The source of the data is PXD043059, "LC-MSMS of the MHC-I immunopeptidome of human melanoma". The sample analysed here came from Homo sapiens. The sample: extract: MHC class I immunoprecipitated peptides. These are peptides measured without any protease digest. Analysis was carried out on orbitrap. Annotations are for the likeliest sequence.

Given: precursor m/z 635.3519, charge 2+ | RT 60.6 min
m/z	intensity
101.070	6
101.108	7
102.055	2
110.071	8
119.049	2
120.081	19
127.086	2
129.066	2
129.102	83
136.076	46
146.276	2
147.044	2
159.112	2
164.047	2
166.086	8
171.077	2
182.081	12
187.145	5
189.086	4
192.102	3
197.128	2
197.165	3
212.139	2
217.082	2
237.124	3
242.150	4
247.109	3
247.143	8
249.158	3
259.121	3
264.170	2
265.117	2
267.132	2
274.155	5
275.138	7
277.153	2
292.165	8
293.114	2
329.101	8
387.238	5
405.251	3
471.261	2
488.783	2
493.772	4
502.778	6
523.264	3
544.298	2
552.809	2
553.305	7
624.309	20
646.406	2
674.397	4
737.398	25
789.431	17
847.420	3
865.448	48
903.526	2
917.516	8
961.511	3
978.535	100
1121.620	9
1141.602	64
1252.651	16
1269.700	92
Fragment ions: 978.535 is y8; 1269.700 is precursor; 1141.602 is y9; 865.448 is y7; 136.076 is immonium Y; 737.398 is y6; 624.309 is y5; 120.081 is immonium F; 292.165 is b2; 166.086 is y1; 101.108 is a1; 275.138 is b2-NH3; 101.070 is immonium Q; 387.238 is b3-H2O; 274.155 is b2-H2O; 242.150 is int. LQ; 961.511 is y8-NH3; 523.264 is y4; 249.158 is int. YL-CO; 405.251 is b3; 544.298 is b9-NH3(2+); 903.526 is b7; 264.170 is a2; 552.809 is b9(2+); 277.153 is int. YL
Matches:
#1 KYLQLTRNSF | 0.99
Molecular formula: C58H92N16O16 | Share of listed intensity explained: 66% | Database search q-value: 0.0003 | Organism: Homo sapiens | Precursor neutral mass: 1268.689 Da | Residues whose order the peaks leave open: N8-S9